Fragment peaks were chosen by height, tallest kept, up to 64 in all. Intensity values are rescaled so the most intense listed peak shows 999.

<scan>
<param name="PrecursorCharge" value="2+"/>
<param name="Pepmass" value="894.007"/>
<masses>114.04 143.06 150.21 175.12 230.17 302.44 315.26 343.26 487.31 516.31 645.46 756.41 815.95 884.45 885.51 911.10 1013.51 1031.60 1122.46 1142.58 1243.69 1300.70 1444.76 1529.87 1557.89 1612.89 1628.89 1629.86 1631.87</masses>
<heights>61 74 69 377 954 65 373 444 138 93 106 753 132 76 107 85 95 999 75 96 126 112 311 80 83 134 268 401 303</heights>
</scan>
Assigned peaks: y1 +R = 175.12; y3 +IK(tmt) = 645.46; y7 = 1031.60; y7 2+ = 516.31; y9 +PD = 1243.69; y10 +G = 1300.70; y12 +GS = 1444.76; b1 +(tmt)-L = 343.26; b3 +GS = 487.31; b6 +GPD = 756.41; b8 +GA = 884.45; b9 +E = 1013.51; b12 +EIK(tmt) = 1612.89; a1 = 315.26; precursor-NH3 2+ = 885.51; cleaved tag = 230.17
Peptide: (tmt)-LGSGPDGAEEIK(tmt)R
Probability correct: 0.99
Competing matches: nothing close
Share of listed intensity explained: 74%
Backbone bonds with an ion: 8 of 12
Protein: Ribosomal protein S6 kinase alpha-1 (RPS6KA1, Q15418)
Species: Homo sapiens
Order taken from the database: G2-S3, P5-D6, G7-A8, I11-K12

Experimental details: Species of origin: Homo sapiens. Recorded for this sample: material: lysate mix of HEK293, K-562, HepG2 cells and placenta; method: kinobeads pull-down, TMT labelled. Digest: trypsin.